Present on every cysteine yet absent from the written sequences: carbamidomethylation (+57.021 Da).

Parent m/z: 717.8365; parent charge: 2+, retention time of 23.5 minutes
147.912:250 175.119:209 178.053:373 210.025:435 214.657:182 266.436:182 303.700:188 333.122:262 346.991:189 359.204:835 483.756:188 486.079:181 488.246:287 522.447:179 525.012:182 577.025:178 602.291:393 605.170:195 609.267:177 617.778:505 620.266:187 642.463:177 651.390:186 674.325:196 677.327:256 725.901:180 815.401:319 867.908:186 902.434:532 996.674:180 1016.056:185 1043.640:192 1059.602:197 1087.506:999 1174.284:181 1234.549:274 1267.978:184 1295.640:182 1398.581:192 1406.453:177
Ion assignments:
175.119	y1
333.122	internal M[Oxidation]GQ
359.204	y3
488.246	y4
602.291	y5
609.267	y11-NH3++
617.778	y11++
620.266	b6
674.325	y12++
815.401	y7
902.434	y8
1087.506	y10
1234.549	y11
Possible identities:
1. SLM[Oxidation]GQSNVNEPSR: 0.99
Molecular formula: C56H95N19O23S; Theoretical neutral mass: 1433.6569 Da; Cleavages seen: 9 of 12; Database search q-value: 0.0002; Protein: DNA 3'-5' helicase (pcrA, A0A916KMT2); Protein positions: 618-630; Taxon: Dehalococcoides mccartyi; Residues the ladder does not order: G4-Q5, N7-V8, P11-S12

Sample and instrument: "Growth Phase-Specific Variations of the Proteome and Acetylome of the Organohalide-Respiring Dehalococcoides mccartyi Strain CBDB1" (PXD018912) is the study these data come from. In terms of species, the sample is from Dehalococcoides mccartyi CBDB1. The study examines how the proteome and the lysine acetylome of the organohalide-respiring bacterium Dehalococcoides mccartyi strain CBDB1 change across growth phases when it grows on 1,2,3-trichlorobenzene. Triplicate cultures were harvested in exponential and stationary phase. A second experiment also covered the inoculum and a control culture without electron acceptor, alongside transcript quantification of reductive dehalogenase genes. Recorded for this sample: strain: CBDB1; material: cells; medium: carbonate-buffered synthetic medium with acetate, hydrogen and 1,2,3-trichlorobenzene. Proteins were subjected to digestion with trypsin.